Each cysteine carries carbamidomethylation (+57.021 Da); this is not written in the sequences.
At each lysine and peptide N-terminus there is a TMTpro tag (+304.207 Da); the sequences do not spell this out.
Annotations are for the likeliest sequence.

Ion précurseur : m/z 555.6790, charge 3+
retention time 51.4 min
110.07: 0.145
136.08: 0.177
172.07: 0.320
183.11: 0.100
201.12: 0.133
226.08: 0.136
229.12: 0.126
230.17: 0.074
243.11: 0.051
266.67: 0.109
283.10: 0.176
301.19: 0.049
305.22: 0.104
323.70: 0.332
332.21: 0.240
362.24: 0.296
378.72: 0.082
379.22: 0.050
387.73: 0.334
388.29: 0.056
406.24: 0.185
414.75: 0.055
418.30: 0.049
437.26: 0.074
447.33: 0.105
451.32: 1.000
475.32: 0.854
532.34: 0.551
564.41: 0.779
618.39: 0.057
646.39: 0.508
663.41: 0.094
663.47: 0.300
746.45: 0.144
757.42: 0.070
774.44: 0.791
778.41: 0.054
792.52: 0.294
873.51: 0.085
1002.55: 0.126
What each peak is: 451.32 (y1), 475.32 (b2), 774.44 (b5), 564.41 (y2), 532.34 (b3), 646.39 (b4), 172.07 (internal-GN), 663.47 (y3), 362.24 (b1), 792.52 (y4), 746.45 (a5), 201.12 (internal-VE-CO), 1002.55 (b7), 229.12 (internal-VE), 447.33 (a2), 305.22 (whole tag), 873.51 (b6), 757.42 (b5-NH3), 618.39 (a4), 243.11 (internal-NQ)
Peptide: GLGNQVEVLK, 0.99
PTMs: only the fixed ones
Elemental formula: C62[13C]14H131N15[15N]4O21
Calculated monoisotopic mass: 1664.0118 Da
Cleavages seen: 9 of 9
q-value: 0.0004
Protein match: Disco-interacting protein 2 homolog B (DIP2B, Q9P265)
Protein's organism: Homo sapiens
Order not fixed by the main ion series: none

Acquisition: The sample material stems from Homo sapiens. Sample conditions: material: cells. Cleavage enzyme: trypsin. Peptides were fragmented with HCD.